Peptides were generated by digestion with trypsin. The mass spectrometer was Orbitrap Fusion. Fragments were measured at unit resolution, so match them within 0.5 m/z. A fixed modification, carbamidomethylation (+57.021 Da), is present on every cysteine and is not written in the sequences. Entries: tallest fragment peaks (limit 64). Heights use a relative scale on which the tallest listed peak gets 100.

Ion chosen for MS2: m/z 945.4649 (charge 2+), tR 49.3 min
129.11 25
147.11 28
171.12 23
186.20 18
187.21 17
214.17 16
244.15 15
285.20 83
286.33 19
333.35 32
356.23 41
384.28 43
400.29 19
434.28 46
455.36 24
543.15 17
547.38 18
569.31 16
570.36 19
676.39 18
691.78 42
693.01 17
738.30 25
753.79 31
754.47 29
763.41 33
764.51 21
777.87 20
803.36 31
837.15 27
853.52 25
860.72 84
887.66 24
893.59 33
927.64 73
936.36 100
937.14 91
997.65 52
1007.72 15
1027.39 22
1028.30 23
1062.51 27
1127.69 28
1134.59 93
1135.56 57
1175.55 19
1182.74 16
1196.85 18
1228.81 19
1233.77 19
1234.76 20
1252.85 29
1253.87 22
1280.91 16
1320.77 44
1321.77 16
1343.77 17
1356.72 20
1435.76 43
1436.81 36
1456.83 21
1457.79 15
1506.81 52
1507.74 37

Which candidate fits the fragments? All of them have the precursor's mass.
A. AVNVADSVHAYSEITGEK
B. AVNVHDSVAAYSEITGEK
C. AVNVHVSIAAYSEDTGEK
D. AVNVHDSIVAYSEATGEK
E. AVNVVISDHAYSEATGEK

Selected: A, AVNVADSVHAYSEITGEK.

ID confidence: 99%
Peak assignments: [(147.11, "y1"), (333.35, "y3"), (434.28, "y4"), (547.38, "y5"), (676.39, "y6"), (763.41, "y7"), (997.65, "y9"), (1134.59, "y10"), (1233.77, "y11"), (1320.77, "y12"), (1435.76, "y13"), (1506.81, "y14"), (753.79, "y14 2+"), (803.36, "y15 2+"), (860.72, "y16 2+"), (171.12, "b2"), (285.20, "b3"), (384.28, "b4"), (455.36, "b5"), (570.36, "b6"), (893.59, "b9"), (1127.69, "b11"), (1343.77, "b13"), (1456.83, "b14"), (129.11, "y1-H2O"), (738.30, "b8-H2O"), (936.36, "parent-H2O 2+"), (1135.56, "y10 13C"), (1321.77, "y12 13C"), (1436.81, "y13 13C"), (1457.79, "b14 13C"), (1507.74, "y14 13C")]